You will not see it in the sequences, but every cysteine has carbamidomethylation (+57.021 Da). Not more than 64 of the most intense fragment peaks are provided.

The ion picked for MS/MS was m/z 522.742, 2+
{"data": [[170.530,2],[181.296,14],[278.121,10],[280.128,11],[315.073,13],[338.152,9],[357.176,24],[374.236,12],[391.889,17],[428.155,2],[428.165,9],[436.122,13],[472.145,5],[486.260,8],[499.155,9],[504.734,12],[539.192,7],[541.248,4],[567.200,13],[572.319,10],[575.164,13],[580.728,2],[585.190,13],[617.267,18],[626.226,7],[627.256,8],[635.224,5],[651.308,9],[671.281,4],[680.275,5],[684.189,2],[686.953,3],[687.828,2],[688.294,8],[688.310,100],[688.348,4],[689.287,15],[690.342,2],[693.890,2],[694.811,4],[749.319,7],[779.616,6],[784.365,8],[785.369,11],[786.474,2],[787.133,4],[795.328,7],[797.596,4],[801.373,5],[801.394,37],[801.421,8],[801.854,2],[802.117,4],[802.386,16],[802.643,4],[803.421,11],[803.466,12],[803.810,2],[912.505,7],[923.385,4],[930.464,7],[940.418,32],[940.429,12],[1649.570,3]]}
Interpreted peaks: 688.31 y5; 801.39 y6; 357.18 b3; 617.27 y4; 374.24 y3; 784.37 y6-NH3; 671.28 y5-NH3; 428.16 IAY(ph) internal
Candidate sequences:
#1 NEIAY(ph)LNK (0.98)
Modifications: phosphorylation on Y5; Elemental formula: C43H70N11O17P; Theoretical neutral mass: 1043.4689 Da; Intensity explained: 32%; Backbone bonds with an ion: 4 of 7; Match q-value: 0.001; Precursor neutral mass: 1043.469 Da; Residues whose order the peaks leave open: N1-E2, L6-K8

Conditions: The material is from Homo sapiens. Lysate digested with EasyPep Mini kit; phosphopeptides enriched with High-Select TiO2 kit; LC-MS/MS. Recorded for this sample: strain: HEK293T; material: cell lysate; extract: TiO2 phosphopeptide enrichment. Proteins were subjected to digestion with trypsin.